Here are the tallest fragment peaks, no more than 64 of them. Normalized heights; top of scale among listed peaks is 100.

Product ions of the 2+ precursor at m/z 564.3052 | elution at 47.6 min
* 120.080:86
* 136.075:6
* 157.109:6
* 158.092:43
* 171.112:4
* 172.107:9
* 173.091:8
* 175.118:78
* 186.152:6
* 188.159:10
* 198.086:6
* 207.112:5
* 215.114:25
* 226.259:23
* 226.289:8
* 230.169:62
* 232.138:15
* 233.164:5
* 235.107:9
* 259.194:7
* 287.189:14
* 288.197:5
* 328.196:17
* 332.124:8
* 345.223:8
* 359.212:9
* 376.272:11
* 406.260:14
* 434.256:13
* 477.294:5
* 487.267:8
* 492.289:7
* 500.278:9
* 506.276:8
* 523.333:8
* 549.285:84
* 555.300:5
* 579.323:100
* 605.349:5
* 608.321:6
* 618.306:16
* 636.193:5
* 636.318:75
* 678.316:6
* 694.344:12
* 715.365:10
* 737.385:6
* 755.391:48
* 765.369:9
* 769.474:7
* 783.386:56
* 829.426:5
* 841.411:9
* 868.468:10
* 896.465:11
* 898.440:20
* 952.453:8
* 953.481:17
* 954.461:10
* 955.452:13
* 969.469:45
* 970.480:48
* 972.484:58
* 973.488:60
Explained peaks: [(175.12, "y1"), (232.14, "y2"), (345.22, "y3"), (492.29, "y4"), (579.32, "y5"), (694.34, "y6"), (841.41, "y7"), (287.19, "b1"), (434.26, "b2"), (549.29, "b3"), (636.32, "b4"), (783.39, "b5"), (896.47, "b6"), (953.48, "b7"), (157.11, "y1-H2O"), (158.09, "y1-NH3"), (215.11, "y2-NH3"), (328.20, "y3-NH3"), (618.31, "b4-H2O"), (765.37, "b5-H2O"), (259.19, "a1"), (406.26, "a2"), (608.32, "a4"), (755.39, "a5"), (868.47, "a6"), (555.30, "precursor-H2O 2+"), (171.11, "int(LG)"), (207.11, "int(SF-CO)"), (235.11, "int(SF)"), (120.08, "Imm-F"), (230.17, "intact tag")]
Ranking:
  [+229.1629]-GFDSFLGR (0.99)
Formula: C49[13C]4H79N12[15N]O14
Monoisotopic mass: 1126.5974 Da
Error: -1.4 ppm
Intensity explained: 65%
Bonds covered: 7 of 7
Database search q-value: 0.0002
Taxon: Homo sapiens
Observed mass: 1126.596 Da

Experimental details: Sampled organism(s): Homo sapiens. Conditions of this sample: strain: SaOS-2; material: osteosarcoma cells; tmt mix: MST4 overexpression and empty vector control, three replicates each. Digestion of the proteins employed trypsin. The instrument was Orbitrap Fusion, and the fragmentation method was HCD.